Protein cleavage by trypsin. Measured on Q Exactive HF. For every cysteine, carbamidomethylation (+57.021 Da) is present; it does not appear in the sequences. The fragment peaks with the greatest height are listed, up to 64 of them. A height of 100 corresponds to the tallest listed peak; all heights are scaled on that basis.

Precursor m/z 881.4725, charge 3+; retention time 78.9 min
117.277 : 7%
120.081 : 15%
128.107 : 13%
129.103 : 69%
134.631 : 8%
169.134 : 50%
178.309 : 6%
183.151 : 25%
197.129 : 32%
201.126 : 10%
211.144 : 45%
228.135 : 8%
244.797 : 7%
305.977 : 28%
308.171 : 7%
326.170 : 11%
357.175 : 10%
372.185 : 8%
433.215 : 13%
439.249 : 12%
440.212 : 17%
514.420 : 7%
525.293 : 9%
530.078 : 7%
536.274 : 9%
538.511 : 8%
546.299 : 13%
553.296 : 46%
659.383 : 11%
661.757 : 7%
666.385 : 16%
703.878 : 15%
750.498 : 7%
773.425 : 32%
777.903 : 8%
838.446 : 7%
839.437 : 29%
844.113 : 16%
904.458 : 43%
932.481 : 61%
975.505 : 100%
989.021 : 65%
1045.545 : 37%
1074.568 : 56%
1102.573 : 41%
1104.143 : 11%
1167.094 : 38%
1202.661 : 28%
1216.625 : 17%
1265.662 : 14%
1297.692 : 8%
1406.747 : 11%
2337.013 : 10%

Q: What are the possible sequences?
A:
#1 IPVENILGEVGDGFKVAMNILNSGR (prob. 0.99)

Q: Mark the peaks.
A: y9 975.505 | y19(2+) 989.021 | y18(2+) 932.481 | y10 1074.568 | int. PV-CO 169.134 | b5 553.296 | b2 211.144 | y8 904.458 | y21(2+) 1102.573 | y22(2+) 1167.094 | y20(2+) 1045.545 | int. PV 197.129 | y7 773.425 | y16(2+) 839.437 | y11 1202.661 | a2 183.151 | int. PVEN 440.212 | y23(2+) 1216.625 | b6 666.385 | imm(F) 120.081 | y13(2+) 703.878 | y4 433.215 | y5 546.299 | b4 439.249 | y6 659.383 | y13 1406.747 | int. PVE 326.170 | int. ENI 357.175 | b5-NH3 536.274 | int. LNSG 372.185 | int. NI 228.135

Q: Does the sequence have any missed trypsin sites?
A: Count: 1. Location: after K15.

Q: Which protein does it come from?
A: Complex I assembly factor ACAD9, mitochondrial (ACAD9, Q9H845), residues 280 to 304.

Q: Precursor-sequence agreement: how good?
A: theoretical_mz=881.4705; error=+2.2 ppm.

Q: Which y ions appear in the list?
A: y4, y5, y6, y7, y8, y9, y10, y11, y13, y16, y18, y19, y20, y21, y22 and y23.